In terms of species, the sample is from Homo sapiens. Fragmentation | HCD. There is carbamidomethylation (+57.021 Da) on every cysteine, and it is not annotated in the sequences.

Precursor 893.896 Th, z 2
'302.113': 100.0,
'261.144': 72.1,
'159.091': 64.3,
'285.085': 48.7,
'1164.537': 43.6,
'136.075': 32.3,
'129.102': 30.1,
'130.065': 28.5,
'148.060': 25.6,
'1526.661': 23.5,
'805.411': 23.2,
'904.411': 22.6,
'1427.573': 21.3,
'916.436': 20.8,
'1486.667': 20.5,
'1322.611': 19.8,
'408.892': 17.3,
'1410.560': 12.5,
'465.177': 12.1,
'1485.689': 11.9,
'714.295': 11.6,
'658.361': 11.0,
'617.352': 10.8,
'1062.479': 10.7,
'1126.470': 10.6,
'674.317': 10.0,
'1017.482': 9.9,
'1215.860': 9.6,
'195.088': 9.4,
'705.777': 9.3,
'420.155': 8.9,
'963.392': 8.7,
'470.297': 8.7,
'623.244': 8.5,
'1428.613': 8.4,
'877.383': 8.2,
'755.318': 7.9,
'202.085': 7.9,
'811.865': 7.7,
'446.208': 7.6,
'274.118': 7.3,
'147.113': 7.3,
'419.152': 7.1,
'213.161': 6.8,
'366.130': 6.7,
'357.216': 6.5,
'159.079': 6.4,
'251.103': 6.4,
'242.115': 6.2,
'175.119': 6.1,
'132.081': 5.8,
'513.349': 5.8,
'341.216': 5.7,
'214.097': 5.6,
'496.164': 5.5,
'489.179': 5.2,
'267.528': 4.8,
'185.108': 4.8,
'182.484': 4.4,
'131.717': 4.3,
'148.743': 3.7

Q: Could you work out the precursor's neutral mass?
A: 1785.777 Da, where the mass equals 2 times (m/z − 1.00728).

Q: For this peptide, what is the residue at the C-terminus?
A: Glutamate, symbol E.

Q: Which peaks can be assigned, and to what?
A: y_1 = 148.060 | y_2 = 261.144 | y_5 = 617.352 | y_7 = 805.411 | y_10 = 1164.537 | y_12 = 1322.611 | y_13 = 1485.689 | b_2 = 302.113 | b_3 = 465.177 | b_5 = 623.244 | b_12 = 1427.573 | b_12^2 = 714.295 | b_13 = 1526.661 | y_8-H2O = 916.436 | b_12-NH3 = 1410.560 | b_12-NH3^2 = 705.777 | b_13-NH3^2 = 755.318 | b_14-NH3^2 = 811.865 | a_2 = 274.118 | VL internal = 213.161 | YS internal = 251.103 | KEV internal = 357.216 | DYS internal = 366.130 | EGMK internal = 446.208 | KEVL internal = 470.297 | imm Y = 136.075 | imm W = 159.091

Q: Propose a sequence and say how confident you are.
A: WDYSATEEGMKEVLE
Confidence: 99%

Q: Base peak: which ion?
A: The peak at m/z 302.113 is assigned to b_2, which represents the first 2 residues (WD), charge 1+.

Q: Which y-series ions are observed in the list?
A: y1, y2, y5, y7, y10, y12 and y13.

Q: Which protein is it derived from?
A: Lariat debranching enzyme (DBR1, Q9UK59), residues 315 to 329.

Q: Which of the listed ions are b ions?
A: b2, b3, b5, b12 and b13.